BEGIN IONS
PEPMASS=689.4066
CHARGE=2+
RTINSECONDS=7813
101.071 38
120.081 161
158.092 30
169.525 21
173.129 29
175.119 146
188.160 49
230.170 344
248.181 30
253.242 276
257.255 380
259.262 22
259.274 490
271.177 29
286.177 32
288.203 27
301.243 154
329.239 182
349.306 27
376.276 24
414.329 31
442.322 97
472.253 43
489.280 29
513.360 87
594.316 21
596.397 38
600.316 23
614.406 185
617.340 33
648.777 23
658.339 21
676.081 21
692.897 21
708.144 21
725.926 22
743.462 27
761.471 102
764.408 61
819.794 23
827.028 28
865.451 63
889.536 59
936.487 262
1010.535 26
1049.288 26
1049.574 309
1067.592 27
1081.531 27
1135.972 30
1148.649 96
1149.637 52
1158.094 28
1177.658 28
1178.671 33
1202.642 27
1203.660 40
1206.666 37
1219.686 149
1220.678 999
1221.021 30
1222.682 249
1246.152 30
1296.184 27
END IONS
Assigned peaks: 175.119 y1 +R; 288.203 y2 +L; 489.280 y4 +NS; 617.340 y5 +Q; 764.408 y6 +F; 865.451 y7 +T; 936.487 y8 +A; 1049.574 y9 +I; 329.239 b1 +[+229.1629]-V; 442.322 b2 +I; 513.360 b3 +A; 614.406 b4 +T; 761.471 b5 +F; 889.536 b6 +Q; 158.092 y1-NH3; 271.177 y2-NH3; 472.253 y4-NH3; 600.316 y5-NH3; 596.397 b4-H2O; 743.462 b5-H2O; 301.243 a1; 414.329 a2; 286.177 IAT internal; 101.071 Imm-Q; 120.081 Imm-F; 230.170 intact tag
Matches:
- [+229.1629]-VIATFQNSLR (confidence 99%)
Modifications: a TMT 6/10/11-plex tag on the N-terminus
Chemical formula: C59[13C]4H105N16[15N]O17
Theoretical neutral mass: 1376.7979 Da
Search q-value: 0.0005
Protein: Uncharacterized protein (MGAL_10B087404, A0A8B6FSV1)
Location: 194-203
Protein's organism: Mytilus galloprovincialis
Measured neutral mass: 1376.799 Da
Order not fixed by the main ion series: N7-S8

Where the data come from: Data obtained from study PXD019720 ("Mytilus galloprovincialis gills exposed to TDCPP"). The sample was taken from Mytilus galloprovincialis. Sample details: run type: fraction series; material: gills; mixed conditions: control, solvent control (acetone) and TDCPP 10 µg/L at 7 and 28 days; extract: high pH reversed-phase peptide fraction; fraction: fraction 8. Enzyme used for proteolysis: trypsin. Tandem mass spectra were obtained on LTQ Orbitrap Elite.